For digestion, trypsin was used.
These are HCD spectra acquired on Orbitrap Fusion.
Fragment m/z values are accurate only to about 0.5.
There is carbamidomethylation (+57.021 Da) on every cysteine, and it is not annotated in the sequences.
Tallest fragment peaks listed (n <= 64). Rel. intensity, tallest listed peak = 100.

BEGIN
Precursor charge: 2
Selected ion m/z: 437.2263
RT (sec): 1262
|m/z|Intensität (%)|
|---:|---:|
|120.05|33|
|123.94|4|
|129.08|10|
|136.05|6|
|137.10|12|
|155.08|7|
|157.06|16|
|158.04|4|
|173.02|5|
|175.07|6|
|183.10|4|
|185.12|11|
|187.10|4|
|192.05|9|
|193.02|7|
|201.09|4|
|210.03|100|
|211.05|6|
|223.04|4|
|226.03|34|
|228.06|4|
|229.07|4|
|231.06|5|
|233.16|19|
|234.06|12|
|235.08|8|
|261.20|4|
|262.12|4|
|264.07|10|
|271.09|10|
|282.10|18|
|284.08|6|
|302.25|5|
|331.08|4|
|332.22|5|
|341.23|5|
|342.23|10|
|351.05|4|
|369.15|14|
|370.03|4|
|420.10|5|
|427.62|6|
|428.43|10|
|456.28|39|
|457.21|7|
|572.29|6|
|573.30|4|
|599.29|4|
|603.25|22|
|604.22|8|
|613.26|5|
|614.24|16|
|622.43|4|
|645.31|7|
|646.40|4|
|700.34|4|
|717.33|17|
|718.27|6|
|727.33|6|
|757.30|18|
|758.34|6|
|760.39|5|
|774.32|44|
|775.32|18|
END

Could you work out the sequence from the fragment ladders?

The 2+ precursor at m/z 437.2263 corresponds to a neutral mass of 872.438 Da.

We read the y series from the C-terminus, starting from water plus a proton (19.018):
y? 185.12: +166.10 = an unread stretch
y? 282.10: +96.98 = P
y? 369.15: +87.05 = S
y? 456.28: +87.13 = S
y? 603.25: +146.97 = F
y? 717.33: +114.08 = N
y? 774.32: +56.99 = G
Between the last y ion and the whole peptide (MH+): 99.13 = V

Reading from the N-terminal end, the b series starts at a proton (1.007):
b? 157.06: +156.05 = a gap that may be R, or G + V (this step gives no order)
b? 271.09: +114.03 = N

Partial sequence: VGNFSSP[gap 166.10].

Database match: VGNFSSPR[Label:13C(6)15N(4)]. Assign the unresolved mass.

The gap of 166.10 is R[Label:13C(6)15N(4)], calculated 166.109.
Its calculated mass is 872.438 Da, and the precursor gives 872.438.

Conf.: near certain
Assignments: 185.12 (y1), 282.10 (y2), 369.15 (y3), 456.28 (y4), 603.25 (y5), 717.33 (y6), 774.32 (y7), 157.06 (b2), 271.09 (b3), 264.07 (y2-H2O), 700.34 (y6-NH3), 757.30 (y7-NH3), 129.08 (a2), 428.43 (precursor-H2O(2+)), 120.05 (imm. F), 370.03 (y3 iso1), 457.21 (y4 iso1), 604.22 (y5 iso1), 718.27 (y6 iso1), 758.34 (y7-NH3 iso1), 775.32 (y7 iso1)